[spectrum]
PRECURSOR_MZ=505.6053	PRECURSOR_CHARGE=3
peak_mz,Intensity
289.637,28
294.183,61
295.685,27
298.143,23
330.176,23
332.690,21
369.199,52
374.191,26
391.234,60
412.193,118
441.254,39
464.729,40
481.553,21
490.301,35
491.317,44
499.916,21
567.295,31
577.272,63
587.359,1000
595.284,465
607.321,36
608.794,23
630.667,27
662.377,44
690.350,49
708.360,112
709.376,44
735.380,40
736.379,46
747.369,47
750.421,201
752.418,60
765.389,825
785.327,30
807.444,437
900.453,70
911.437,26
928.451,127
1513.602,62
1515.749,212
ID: EHAGK(lac)IGYPVMIK - medium
Fragment matches:
294.183: y5++
298.143: b5++
374.191: b7-H2O++
391.234: y3
441.254: internal-PVMI
464.729: b8++
490.301: y4
577.272: b5-H2O
587.359: y5
595.284: b5
690.350: b6-H2O
708.360: b6
747.369: b7-H2O
750.421: y6
765.389: b7
807.444: y7
900.453: a8
928.451: b8

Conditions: Material from Mus musculus was analysed. Recorded for this sample: material: kidney. Protein digestion was performed with trypsin. The data come from timsTOF Pro. Where isotope peaks gave a fragment's charge, it was converted to its singly charged m/z.